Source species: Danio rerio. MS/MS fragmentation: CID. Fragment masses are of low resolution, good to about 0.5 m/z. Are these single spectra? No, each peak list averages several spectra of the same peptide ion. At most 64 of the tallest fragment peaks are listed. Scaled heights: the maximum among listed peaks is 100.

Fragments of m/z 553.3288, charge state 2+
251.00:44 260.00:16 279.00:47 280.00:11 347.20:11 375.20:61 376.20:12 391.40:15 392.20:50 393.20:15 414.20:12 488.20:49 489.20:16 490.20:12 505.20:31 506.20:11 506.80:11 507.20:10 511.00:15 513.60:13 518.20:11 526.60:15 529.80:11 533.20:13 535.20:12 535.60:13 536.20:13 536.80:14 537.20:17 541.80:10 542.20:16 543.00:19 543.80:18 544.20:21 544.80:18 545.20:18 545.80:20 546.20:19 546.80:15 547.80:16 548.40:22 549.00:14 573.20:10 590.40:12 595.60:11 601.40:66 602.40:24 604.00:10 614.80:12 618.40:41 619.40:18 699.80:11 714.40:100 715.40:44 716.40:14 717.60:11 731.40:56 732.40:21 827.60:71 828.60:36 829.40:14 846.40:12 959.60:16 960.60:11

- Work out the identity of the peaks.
    714.40 y6
  827.60 y7
  601.40 y5
  375.20 y3
  731.40 b6
  392.20 b3
  488.20 y4
  279.00 b2
  251.00 a2
  715.40 y6 M+1
  618.40 b5
  828.60 y7 M+1
  505.20 b4
  602.40 y5 M+1
  732.40 b6 M+1
  544.20 precursor-H2O++
  619.40 b5 M+1
  959.60 b8
  489.20 y4 M+1
  393.20 b3 M+1
  376.20 y3 M+1
  846.40 b7
  506.20 b4 M+1
  960.60 b8 M+1

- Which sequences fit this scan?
  1) DYILLLDIK (0.99)